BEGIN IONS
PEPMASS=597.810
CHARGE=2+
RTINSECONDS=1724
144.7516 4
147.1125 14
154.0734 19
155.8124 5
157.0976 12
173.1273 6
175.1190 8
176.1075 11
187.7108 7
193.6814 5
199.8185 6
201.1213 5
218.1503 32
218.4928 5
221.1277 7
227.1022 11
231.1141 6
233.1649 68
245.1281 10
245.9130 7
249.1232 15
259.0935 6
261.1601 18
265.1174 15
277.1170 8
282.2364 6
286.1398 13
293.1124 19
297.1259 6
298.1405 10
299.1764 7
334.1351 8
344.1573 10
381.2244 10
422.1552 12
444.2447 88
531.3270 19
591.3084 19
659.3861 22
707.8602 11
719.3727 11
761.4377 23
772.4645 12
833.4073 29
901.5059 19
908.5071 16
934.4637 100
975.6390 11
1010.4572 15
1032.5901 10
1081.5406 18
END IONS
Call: IFTNQFPEAK
Probability correct: 99%
Elemental formula: C56H83N13O16 | Calculated mass: 1193.6081 Da | Explained intensity: 56% | Cleavages seen: 8 of 9 | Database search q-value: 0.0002 | Observed mass: 1193.605 Da | Order not shown by the fragments: P7-E8
Peak annotations: 147.11 is y1, 218.15 is y2, 444.24 is y4, 591.31 is y5, 719.37 is y6, 833.41 is y7, 934.46 is y8, 1081.54 is y9, 261.16 is b2, 201.12 is y2-NH3, 233.16 is a2, 221.13 is int. FT-CO, 227.10 is int. PE, 231.11 is int. FT-H2O, 245.13 is int. FP, 249.12 is int. FT, 298.14 is int. PEA, 344.16 is int. TNQ

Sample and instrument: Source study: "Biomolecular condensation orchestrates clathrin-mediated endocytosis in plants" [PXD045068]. The analysed material came from Arabidopsis thaliana. The study asks how the disordered TPLATE complex subunits AtEH1 and AtEH2 drive biomolecular condensation during clathrin-mediated endocytosis in plants. Proximity labelling with AtEH1 fused to TurboID in Arabidopsis cell suspension cultures identified proximal proteins, compared against a large set of TurboID experiments with unrelated baits. PSB-D Arabidopsis cell suspension cultures expressing AtEH1-linker-TurboID; biotinylated proteins streptavidin-enriched and digested; LC-MS/MS on Q Exactive; Mascot search; enrichment scored against unrelated-bait TurboID datasets. The sample: strain: PSB-D; material: cell suspension culture. enzyme=trypsin. Instrument = Q Exactive.